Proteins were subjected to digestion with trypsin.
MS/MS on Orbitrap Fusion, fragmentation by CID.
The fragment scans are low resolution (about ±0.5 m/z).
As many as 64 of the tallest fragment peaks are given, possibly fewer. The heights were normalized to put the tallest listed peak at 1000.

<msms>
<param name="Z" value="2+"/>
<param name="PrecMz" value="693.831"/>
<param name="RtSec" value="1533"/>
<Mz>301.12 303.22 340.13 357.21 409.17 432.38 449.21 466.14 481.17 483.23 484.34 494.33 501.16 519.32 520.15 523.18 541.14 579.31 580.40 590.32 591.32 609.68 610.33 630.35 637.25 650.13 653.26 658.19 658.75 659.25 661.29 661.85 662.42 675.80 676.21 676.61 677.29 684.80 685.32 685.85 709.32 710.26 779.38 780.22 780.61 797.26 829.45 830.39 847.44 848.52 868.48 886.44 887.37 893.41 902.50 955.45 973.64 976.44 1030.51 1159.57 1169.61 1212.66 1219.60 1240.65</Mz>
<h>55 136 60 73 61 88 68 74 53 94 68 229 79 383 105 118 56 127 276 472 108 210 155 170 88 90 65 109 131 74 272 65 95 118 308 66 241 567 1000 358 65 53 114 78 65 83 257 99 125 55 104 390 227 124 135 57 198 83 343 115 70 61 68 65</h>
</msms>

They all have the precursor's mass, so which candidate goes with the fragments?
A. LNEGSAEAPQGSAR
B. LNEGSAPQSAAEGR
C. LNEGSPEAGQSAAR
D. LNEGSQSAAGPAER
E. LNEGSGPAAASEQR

Answer: E

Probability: 99%
Marked peaks: 303.22 (y2), 340.13 (b3-NH3), 357.21 (b3), 432.38 (y3), 483.23 (b5-H2O), 519.32 (y4), 520.15 (y4 M+1), 541.14 (b6-NH3), 580.40 (y12++), 590.32 (y5), 591.32 (y5 M+1), 637.25 (b7-H2O or y13++), 661.29 (y6), 685.32 (prec-H2O++), 709.32 (b8-NH3), 779.38 (b9-H2O), 797.26 (b9), 829.45 (y8), 830.39 (y8 M+1), 868.48 (b10), 886.44 (y9), 887.37 (y9 M+1), 973.64 (y10), 1030.51 (y11), 1159.57 (y12), 1212.66 (b13)